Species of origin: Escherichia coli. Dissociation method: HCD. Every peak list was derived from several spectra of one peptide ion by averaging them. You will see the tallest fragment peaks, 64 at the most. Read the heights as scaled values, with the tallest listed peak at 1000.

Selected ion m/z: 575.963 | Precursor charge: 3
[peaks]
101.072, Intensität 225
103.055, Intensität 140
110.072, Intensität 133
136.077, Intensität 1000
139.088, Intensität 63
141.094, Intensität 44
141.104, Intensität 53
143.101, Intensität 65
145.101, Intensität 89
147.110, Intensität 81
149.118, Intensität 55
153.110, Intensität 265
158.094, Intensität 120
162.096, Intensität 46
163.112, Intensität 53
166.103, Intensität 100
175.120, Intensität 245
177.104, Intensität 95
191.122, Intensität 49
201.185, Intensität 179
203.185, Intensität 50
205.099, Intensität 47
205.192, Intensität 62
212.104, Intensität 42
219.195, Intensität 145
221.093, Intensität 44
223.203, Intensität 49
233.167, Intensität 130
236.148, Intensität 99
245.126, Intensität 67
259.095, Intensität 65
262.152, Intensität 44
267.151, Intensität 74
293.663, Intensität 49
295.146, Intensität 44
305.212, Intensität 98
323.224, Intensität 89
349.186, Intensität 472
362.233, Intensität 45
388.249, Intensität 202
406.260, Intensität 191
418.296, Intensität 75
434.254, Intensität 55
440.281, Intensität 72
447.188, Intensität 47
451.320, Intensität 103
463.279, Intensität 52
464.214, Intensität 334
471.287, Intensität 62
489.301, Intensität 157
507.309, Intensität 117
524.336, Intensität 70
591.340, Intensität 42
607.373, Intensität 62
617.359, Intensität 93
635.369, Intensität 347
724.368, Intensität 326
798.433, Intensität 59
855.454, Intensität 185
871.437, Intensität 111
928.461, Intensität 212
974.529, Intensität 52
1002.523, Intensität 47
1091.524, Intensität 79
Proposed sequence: (itraq8)-TTQYGFFIDSSR
Estimated probability: 0.99
Close rivals: n/a
Formula: C71[13C]7H116N19[15N]O24
Calculated monoisotopic mass: 1724.8677 Da
Explained intensity: 63%
Peak labels:
imm. Q	101.07
imm. Y	136.08
y1-NH3	158.09
y1	175.12
int GF-CO	177.10
int GF	205.10
int YG	221.09
y2-NH3	245.13
y2	262.15
int FF-CO	267.15
int FF	295.15
cleaved tag	305.21
y3	349.19
b1	406.26
y4-NH3	447.19
y4	464.21
b2-H2O	489.30
b2	507.31
a3	607.37
b3-H2O	617.36
b3	635.37
y6	724.37
b4	798.43
b5	855.45
y7	871.44
y8	928.46
a6	974.53
b6	1002.52
y9	1091.52